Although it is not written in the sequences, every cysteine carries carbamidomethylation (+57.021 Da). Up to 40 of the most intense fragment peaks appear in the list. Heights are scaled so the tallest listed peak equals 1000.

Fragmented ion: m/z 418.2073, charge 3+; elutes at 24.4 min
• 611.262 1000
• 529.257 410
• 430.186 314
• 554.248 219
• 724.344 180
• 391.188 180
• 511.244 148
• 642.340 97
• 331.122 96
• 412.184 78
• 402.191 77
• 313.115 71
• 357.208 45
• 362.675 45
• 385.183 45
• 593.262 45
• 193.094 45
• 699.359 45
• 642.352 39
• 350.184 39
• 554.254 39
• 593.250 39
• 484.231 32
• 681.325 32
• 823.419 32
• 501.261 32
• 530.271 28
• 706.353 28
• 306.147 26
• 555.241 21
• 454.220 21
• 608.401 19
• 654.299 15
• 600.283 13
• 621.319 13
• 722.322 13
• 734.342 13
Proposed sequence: DGSAVVLGYTDR
Confidence in the match: near certain
Also possible: none
Modifications: none
Precursor error: -7.5 ppm
Intensity explained: 82%
Cleavages seen: 6 of 11
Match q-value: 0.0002
Observed mass: 1251.600 Da
Order not fixed by the main ion series: D1-A4, T10-R12
Peak labels: 306.147 (y5 2+), 313.115 (b4-H2O), 331.122 (b4), 357.208 (int. SAVV), 362.675 (y6 2+), 391.188 (y3), 402.191 (a5), 412.184 (b5-H2O), 430.186 (b5), 501.261 (a6), 511.244 (b6-H2O), 529.257 (b6), 554.254 (y4), 593.262 (y5-H2O), 611.262 (y5), 642.352 (b7), 681.325 (b8-H2O), 699.359 (b8), 706.353 (y6-H2O), 724.344 (y6), 823.419 (y7)

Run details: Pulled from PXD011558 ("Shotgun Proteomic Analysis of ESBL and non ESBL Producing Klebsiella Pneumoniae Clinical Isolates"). Organism of origin: Klebsiella pneumoniae subsp. pneumoniae KP5-1. Proteins were cut into peptides with trypsin. The measurements were made on TripleTOF 5600.